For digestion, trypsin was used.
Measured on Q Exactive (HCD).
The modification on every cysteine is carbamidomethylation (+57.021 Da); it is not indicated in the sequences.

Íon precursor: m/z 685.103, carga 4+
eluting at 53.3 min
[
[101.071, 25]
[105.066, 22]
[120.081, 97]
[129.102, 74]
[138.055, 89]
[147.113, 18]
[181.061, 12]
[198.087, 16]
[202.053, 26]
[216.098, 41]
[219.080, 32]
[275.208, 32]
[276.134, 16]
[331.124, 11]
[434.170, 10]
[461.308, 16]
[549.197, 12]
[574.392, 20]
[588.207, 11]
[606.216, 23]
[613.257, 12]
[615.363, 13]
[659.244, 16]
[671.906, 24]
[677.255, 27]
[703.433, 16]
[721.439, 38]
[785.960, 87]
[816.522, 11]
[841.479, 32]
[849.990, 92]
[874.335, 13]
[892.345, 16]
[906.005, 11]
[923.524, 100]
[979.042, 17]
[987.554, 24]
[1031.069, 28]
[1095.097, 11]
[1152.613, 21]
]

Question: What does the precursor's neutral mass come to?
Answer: Using (m/z − 1.00728) × 4, the mass is 2736.383 Da.

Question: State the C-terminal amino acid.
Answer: Lysine [K].

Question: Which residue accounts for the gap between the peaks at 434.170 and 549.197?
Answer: The gap amounts to 115.027; the matching residue is aspartate (D) at residue mass 115.027.

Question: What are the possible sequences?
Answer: AM(ox)SQDGASQFQEVIRQELELSVKK
Confidence: very strong

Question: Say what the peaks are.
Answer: {"imm. Q": 101.071, "imm. F": 120.081, "y1-H2O": 129.102, "y1": 147.113, "int(SQ-H2O)": 198.087, "int(SQ)": 216.098, "b2": 219.080, "y2": 275.208, "int(QF)": 276.134, "int(SQD)": 331.124, "b4": 434.170, "y4": 461.308, "b5": 549.197, "y5": 574.392, "b6-H2O": 588.207, "b6": 606.216, "b7-CH4SO": 613.257, "y10^2+": 615.363, "b7-H2O": 659.244, "y11^2+": 671.906, "b7": 677.255, "y6": 703.433, "y12^2+": 721.439, "y13^2+": 785.960, "y7": 816.522, "y14-NH3^2+": 841.479, "y14^2+": 849.990, "b9-H2O": 874.335, "b9": 892.345, "y15^2+": 923.524, "y16-NH3^2+": 979.042, "y16^2+": 987.554, "y17^2+": 1031.069, "y19^2+": 1095.097, "y20^2+": 1152.613}

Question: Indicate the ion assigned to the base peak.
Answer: m/z 923.524 corresponds to y15^2+, i.e. the last 15 residues (FQEVIRQELELSVKK), charge 2+.

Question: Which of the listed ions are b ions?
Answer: b2, b4, b5, b6, b7 and b9.

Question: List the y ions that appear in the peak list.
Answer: y1, y2, y4, y5, y6, y7, y10, y11, y12, y13, y14, y15, y16, y17, y19 and y20.